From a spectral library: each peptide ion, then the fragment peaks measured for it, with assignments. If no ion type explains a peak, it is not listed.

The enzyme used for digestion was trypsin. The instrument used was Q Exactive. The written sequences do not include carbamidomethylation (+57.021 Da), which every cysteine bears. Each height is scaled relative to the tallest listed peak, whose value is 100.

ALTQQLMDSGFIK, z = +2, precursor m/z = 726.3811
[101.071 27] [Q immonium],[104.053 11] [M immonium],[120.080 38] [F immonium],[129.102 21] [y1-H2O],[130.086 23] [y1-NH3],[147.112 39] [y1]
[157.133 100] [a2],[185.128 70] [b2],[212.102 19] [internal-TQ-H2O],[230.113 64] [internal-TQ],[257.124 13] [internal-QQ],[260.196 34] [y2]
[268.165 12] [b3-H2O],[286.175 15] [b3],[292.129 20] [internal-SGF],[358.173 16] [internal-TQQ],[407.155 17] [internal-DSGF],[407.263 12] [y3]
[464.285 21] [y4],[551.319 62] [y5],[666.346 45] [y6],[797.384 64] [y7],[910.465 59] [y8],[1020.504 9] [y9-H2O]
[1021.500 35] [y9-NH3],[1038.528 21] [y9],[1148.569 16] [y10-H2O]
Match probability: 0.99

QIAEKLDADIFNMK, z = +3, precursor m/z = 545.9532
[120.081 100] [F immonium],[129.102 62] [y1-H2O],[130.086 18] [y1-NH3],[147.113 25] [y1],[214.156 9] [a2],[392.198 10] [y3]
[393.159 6] [internal-FNM],[539.265 24] [y4],[652.353 11] [y5],[838.415 6] [y7],[953.442 10] [y8],[1066.525 12] [y9]
Match probability: 0.99

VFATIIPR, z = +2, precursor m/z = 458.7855
[120.081 100] [F immonium],[173.092 3] [internal-AT],[175.119 9] [y1],[187.144 5] [internal-TI-CO],[191.118 4] [internal-FA-CO],[215.139 4] [internal-TI]
[219.113 4] [internal-FA],[219.150 46] [a2],[247.144 17] [b2],[255.145 19] [y2-NH3],[268.166 9] [internal-ATI-H2O],[272.173 14] [y2]
[286.177 4] [internal-ATI],[385.255 10] [y3],[498.341 14] [y4],[599.386 27] [y5],[652.419 9] [y6-H2O],[670.425 65] [y6]
[817.490 17] [y7]
Match probability: 0.99

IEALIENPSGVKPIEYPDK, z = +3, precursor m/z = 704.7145
[102.055 22] [E immonium],[129.103 30] [y1-H2O],[130.087 7] [y1-NH3],[136.076 6] [Y immonium],[147.113 19] [y1],[157.134 7] [internal-AL-CO]
[185.130 9] [internal-AL],[201.087 11] [internal-EA],[213.088 7] [internal-PD],[215.139 61] [a2],[243.134 100] [b2],[244.094 7] [internal-EN]
[298.214 5] [internal-ALI],[314.171 43] [b3],[341.184 8] [y3-H2O],[359.193 44] [y3],[427.255 7] [b4],[503.250 5] [internal-PIEY]
[522.255 15] [y4],[778.380 5] [y14-NH3++],[861.431 27] [y7],[971.513 7] [y8-H2O],[989.525 7] [y8]
Match probability: 0.99

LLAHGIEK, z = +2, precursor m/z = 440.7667
[84.045 15] [E-H2O immonium],[84.082 27] [K-NH3 immonium],[86.097 100] [L/I immonium],[102.056 10] [E immonium],[110.072 12] [H immonium],[129.103 30] [y1-H2O]
[130.087 13] [y1-NH3],[147.113 15] [y1],[199.181 35] [a2],[227.175 13] [b2],[379.210 13] [internal-LAHG],[437.215 7] [internal-HGIE]
[446.261 25] [y4],[492.294 7] [b5],[583.322 31] [y5],[654.358 46] [y6],[767.442 19] [y7]
Match probability: 0.99

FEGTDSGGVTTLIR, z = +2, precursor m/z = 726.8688
[120.081 57] [F immonium],[175.119 11] [y1],[249.124 45] [a2],[277.119 24] [b2],[334.139 9] [b3],[502.337 6] [y4]
[603.384 28] [y5],[702.454 11] [y6],[759.474 24] [y7],[816.495 59] [y8],[903.529 81] [y9],[1018.555 53] [y10]
[1119.604 15] [y11],[1158.614 12] [y12-H2O],[1176.624 100] [y12]
Match probability: 0.99